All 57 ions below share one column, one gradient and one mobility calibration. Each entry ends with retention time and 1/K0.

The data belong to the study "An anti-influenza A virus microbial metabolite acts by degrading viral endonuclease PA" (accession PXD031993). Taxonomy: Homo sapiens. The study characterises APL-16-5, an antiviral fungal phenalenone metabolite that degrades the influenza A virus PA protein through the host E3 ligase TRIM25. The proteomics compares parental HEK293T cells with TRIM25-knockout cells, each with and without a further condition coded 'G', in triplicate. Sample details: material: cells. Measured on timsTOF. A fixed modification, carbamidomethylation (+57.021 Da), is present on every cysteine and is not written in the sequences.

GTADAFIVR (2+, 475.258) RT 33.6 min; 1/K0 = 0.827
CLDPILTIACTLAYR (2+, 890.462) RT 87.5 min; 1/K0 = 1.130
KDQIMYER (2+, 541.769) RT 10.9 min; 1/K0 = 0.886
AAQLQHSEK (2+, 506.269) RT 5.1 min; 1/K0 = 0.873
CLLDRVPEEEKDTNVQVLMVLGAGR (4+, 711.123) RT 67.6 min; 1/K0 = 0.973
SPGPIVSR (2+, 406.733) RT 12.7 min; 1/K0 = 0.769
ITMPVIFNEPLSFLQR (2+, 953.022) RT 88.5 min; 1/K0 = 1.145
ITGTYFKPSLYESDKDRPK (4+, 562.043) RT 28.6 min; 1/K0 = 0.847
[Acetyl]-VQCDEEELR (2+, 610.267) RT 7.0 min; 1/K0 = 0.949
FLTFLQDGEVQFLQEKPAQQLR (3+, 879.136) RT 76.7 min; 1/K0 = 1.059
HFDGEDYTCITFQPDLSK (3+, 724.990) RT 53.3 min; 1/K0 = 0.973
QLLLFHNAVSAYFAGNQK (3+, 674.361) RT 67.4 min; 1/K0 = 0.946
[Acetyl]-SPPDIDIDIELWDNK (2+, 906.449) RT 65.9 min; 1/K0 = 1.134
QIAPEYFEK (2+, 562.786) RT 33.5 min; 1/K0 = 0.925
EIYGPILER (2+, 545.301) RT 42.7 min; 1/K0 = 0.889
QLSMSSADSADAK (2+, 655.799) RT 15.2 min; 1/K0 = 0.944
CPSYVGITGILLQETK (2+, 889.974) RT 75.2 min; 1/K0 = 1.132
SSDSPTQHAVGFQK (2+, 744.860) RT 12.6 min; 1/K0 = 1.012
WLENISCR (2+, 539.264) RT 34.8 min; 1/K0 = 0.886
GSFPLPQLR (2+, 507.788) RT 53.3 min; 1/K0 = 0.850
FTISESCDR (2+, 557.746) RT 21.0 min; 1/K0 = 0.879
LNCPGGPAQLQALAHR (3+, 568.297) RT 36.8 min; 1/K0 = 0.852
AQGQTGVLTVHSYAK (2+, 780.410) RT 20.7 min; 1/K0 = 1.087
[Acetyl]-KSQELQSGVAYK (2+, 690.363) RT 16.4 min; 1/K0 = 0.975
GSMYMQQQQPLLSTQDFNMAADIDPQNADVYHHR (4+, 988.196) RT 66.4 min; 1/K0 = 1.114
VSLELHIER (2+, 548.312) RT 36.5 min; 1/K0 = 0.932
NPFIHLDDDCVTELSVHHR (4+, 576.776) RT 45.6 min; 1/K0 = 0.825
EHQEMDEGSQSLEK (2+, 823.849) RT 9.4 min; 1/K0 = 1.043
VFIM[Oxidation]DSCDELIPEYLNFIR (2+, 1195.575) RT 86.6 min; 1/K0 = 1.284
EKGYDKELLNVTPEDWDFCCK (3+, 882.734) RT 58.2 min; 1/K0 = 0.987
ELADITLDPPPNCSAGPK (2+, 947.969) RT 47.5 min; 1/K0 = 1.131
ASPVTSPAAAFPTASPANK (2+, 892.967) RT 39.9 min; 1/K0 = 1.115
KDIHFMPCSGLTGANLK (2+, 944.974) RT 38.6 min; 1/K0 = 1.150
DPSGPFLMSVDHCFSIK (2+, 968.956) RT 67.7 min; 1/K0 = 1.222
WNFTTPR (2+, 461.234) RT 36.4 min; 1/K0 = 0.828
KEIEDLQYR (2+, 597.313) RT 17.4 min; 1/K0 = 0.922
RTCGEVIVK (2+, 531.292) RT 8.9 min; 1/K0 = 0.879
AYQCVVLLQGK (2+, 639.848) RT 40.9 min; 1/K0 = 0.965
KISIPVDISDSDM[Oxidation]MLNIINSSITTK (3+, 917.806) RT 81.5 min; 1/K0 = 1.016
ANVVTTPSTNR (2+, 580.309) RT 11.6 min; 1/K0 = 0.887
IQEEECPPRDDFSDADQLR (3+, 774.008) RT 31.8 min; 1/K0 = 0.927
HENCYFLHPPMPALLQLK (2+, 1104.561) RT 68.2 min; 1/K0 = 1.270
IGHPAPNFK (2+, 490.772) RT 11.8 min; 1/K0 = 0.854
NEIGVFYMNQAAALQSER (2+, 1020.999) RT 62.7 min; 1/K0 = 1.205
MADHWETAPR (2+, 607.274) RT 15.4 min; 1/K0 = 0.955
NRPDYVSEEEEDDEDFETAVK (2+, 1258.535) RT 37.1 min; 1/K0 = 1.279
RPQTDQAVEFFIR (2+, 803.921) RT 49.8 min; 1/K0 = 1.059
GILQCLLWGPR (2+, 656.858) RT 80.4 min; 1/K0 = 0.956
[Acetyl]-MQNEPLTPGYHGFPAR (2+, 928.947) RT 51.0 min; 1/K0 = 1.164
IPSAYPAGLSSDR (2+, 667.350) RT 32.5 min; 1/K0 = 0.988
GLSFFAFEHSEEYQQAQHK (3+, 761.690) RT 50.1 min; 1/K0 = 1.008
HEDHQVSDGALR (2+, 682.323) RT 7.3 min; 1/K0 = 0.955
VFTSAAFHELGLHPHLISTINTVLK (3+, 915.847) RT 66.8 min; 1/K0 = 1.108
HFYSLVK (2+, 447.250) RT 23.5 min; 1/K0 = 0.869
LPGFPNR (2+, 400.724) RT 29.7 min; 1/K0 = 0.765
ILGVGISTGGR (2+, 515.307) RT 37.6 min; 1/K0 = 0.865
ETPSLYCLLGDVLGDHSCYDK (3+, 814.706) RT 86.2 min; 1/K0 = 0.975